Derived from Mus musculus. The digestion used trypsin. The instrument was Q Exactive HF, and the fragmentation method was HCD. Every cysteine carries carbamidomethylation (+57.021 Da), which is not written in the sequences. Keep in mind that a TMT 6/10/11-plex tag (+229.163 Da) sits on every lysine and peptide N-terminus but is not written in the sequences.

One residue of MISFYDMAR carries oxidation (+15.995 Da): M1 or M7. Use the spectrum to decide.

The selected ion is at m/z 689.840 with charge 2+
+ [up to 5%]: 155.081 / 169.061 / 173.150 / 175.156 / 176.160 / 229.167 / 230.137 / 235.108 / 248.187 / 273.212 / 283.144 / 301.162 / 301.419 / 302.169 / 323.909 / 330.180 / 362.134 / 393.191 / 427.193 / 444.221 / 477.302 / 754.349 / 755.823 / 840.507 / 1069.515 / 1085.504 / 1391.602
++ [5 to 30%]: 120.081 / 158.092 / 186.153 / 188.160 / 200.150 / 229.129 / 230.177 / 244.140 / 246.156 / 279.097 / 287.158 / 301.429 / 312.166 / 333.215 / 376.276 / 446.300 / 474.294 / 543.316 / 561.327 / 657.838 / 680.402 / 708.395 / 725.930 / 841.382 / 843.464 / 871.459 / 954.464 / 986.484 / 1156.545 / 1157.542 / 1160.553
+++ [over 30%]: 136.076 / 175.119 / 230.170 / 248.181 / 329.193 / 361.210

The site is M7, that is, MISFYDM[Oxidation]AR. Looking at b1 at 361.210, b3 at 561.327 and b4 at 708.395, the match is with M7, not with M1.

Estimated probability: 0.99
Peak identities: 175.119 is y1; 246.156 is y2; 393.191 is y3; 361.210 is b1; 474.294 is b2; 561.327 is b3; 708.395 is b4; 871.459 is b5; 986.484 is b6; 158.092 is y1-17; 229.129 is y2-17; 329.193 is y3-64; 444.221 is y4-64; 754.349 is y6-64; 841.382 is y7-64; 954.464 is y8-64; 543.316 is b3-18; 1069.515 is b7-64; 333.215 is a1; 446.300 is a2; 680.402 is a4; 843.464 is a5; 657.838 is parent-64^2; 235.108 is internal SF; 279.097 is internal YD; 120.081 is imm F; 136.076 is imm Y; 230.170 is intact tag